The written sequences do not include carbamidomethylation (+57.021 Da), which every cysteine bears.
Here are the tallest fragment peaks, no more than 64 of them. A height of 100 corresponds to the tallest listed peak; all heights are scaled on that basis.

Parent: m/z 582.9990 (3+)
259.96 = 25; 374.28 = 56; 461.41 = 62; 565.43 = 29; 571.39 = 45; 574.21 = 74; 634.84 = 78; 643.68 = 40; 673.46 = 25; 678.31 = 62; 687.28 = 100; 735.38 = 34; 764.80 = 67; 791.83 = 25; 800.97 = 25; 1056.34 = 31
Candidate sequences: {"AFTPTQLLAMVLSNLK": "90%"}
Modified residues: none
Elemental formula: C80H135N19O22S
Bond coverage: 6 of 15
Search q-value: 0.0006
Source protein: Heat shock protein Hsp70 (Os05g0181000, B9FI09)
Position in protein: 111-126
Residues the ladder does not order: A1-F2, T3-M10, N14-L15
Explained peaks: 687.28 -> b13^2, 634.84 -> b12-18^2, 574.21 -> y5, 764.80 -> y14^2, 678.31 -> b13-18^2, 461.41 -> y4, 374.28 -> y3, 643.68 -> b12^2, 735.38 -> b14-18^2, 791.83 -> b15-18^2, 800.97 -> b15^2, 259.96 -> b5^2 or y2, 673.46 -> y6

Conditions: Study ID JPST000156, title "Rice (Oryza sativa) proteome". The material is from Oryza sativa. Shotgun proteogenomics of undifferentiated cultured rice cells to build a proteome database that maps peptides to the rice genome and finds novel gene features. Tryptic digests were analysed unfractionated or after strong cation exchange or isoelectric focusing fractionation. Sample details: material: undifferentiated cultured cells; extract: tryptic digest. The digesting enzyme was trypsin. Recorded on LTQ Orbitrap. MS2 resolution: low (0.5 m/z tolerance).